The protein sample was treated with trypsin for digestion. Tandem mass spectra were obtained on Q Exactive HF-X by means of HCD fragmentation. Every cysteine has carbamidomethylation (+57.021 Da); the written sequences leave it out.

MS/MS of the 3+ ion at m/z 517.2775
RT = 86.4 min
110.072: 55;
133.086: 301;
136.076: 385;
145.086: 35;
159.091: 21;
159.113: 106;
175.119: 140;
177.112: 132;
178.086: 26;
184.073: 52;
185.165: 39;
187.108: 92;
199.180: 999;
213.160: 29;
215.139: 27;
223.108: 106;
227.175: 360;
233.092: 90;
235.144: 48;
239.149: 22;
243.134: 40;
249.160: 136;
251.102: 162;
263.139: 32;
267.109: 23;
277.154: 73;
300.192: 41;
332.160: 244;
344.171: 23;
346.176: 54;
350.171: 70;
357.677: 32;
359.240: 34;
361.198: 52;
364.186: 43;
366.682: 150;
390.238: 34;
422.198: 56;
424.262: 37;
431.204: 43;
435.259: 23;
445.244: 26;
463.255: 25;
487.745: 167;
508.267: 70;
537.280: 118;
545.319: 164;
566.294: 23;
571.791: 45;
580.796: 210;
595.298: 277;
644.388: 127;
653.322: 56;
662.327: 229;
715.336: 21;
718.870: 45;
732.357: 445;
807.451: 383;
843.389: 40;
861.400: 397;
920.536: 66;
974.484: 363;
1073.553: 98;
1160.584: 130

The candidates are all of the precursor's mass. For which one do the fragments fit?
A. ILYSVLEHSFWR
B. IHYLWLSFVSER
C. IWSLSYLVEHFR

Answer A: ILYSVLEHSFWR.

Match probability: 0.99
Fragment assignments: 110.072 is immonium H; 136.076 is immonium Y; 159.091 is immonium W; 159.113 is SV-CO internal; 175.119 is y1; 185.165 is VL-CO internal; 187.108 is SV internal; 199.180 is a2; 213.160 is VL internal; 215.139 is LE-CO internal; 223.108 is YS-CO internal; 227.175 is b2; 233.092 is YS-H2O internal; 243.134 is LE internal; 249.160 is LY-CO internal; 251.102 is YS internal; 267.109 is EH internal; 277.154 is LY internal; 300.192 is SVL internal; 332.160 is YSV-H2O internal; 344.171 is y2-NH3; 346.176 is LYS-H2O internal; 350.171 is YSV internal; 357.677 is y5-H2O++; 361.198 is y2; 364.186 is LYS internal; 366.682 is y5++; 390.238 is b3; 422.198 is y6-H2O++; 431.204 is y6++; 463.255 is LYSV internal; 487.745 is y7++; 508.267 is y3; 537.280 is y8++; 571.791 is y9-H2O++; 580.796 is y9++; 595.298 is y4; 653.322 is y10-H2O++; 662.327 is y10++; 715.336 is y5-NH3; 718.870 is y11++; 732.357 is y5; 843.389 is y6-H2O; 861.400 is y6; 974.484 is y7; 1073.553 is y8; 1160.584 is y9